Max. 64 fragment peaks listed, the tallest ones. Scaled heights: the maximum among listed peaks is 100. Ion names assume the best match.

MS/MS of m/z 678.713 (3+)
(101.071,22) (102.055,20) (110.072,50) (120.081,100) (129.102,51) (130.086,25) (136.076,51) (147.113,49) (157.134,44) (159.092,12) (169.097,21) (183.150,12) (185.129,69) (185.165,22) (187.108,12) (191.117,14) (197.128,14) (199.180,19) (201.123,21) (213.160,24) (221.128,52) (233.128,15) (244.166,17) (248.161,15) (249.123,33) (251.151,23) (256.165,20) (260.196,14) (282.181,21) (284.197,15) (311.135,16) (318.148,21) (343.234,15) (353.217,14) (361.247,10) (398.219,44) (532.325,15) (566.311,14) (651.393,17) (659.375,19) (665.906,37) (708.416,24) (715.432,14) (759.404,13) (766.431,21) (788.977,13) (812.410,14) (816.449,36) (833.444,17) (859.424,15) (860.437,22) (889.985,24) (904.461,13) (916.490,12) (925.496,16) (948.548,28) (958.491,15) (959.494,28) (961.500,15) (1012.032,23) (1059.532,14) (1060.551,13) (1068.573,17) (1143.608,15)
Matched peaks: 147.113 = y1+ +K, 260.196 = y2+ +L, 708.416 = y13++, 816.449 = y15++ +TD, 889.985 = y16++ +F, 925.496 = y17++ +A, 185.129 = b2+ +IA, 256.165 = b3+ +A, 129.102 = y1-H2O+, 130.086 = y1-NH3+, 916.490 = y17-H2O++, 157.134 = a2+, 101.071 = imm(Q), 110.072 = imm(H), 120.081 = imm(F)
Putative IDs:
#1 IAAFTDVGNSLAHVQHLLK [probable, 90%]
PTMs: none | Formula: C92H148N26O26 | Cleavages seen: 6 of 18 | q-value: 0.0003 | Protein: Guanine nucleotide exchange factor DBS (Mcf2l, Q64096) | Order taken from the database: I1-A2, T5-D6, V7-L17

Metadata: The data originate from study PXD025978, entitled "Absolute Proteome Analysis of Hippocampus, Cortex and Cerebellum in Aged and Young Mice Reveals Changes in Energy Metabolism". The sample was sourced from Mus musculus. Experimental condition: strain: C57BL/10J; extract: SDS lysate, MED FASP LysC and trypsin digest. The sample was digested using trypsin. Mass spectrometer: Q Exactive HF. Fragmentation method: HCD.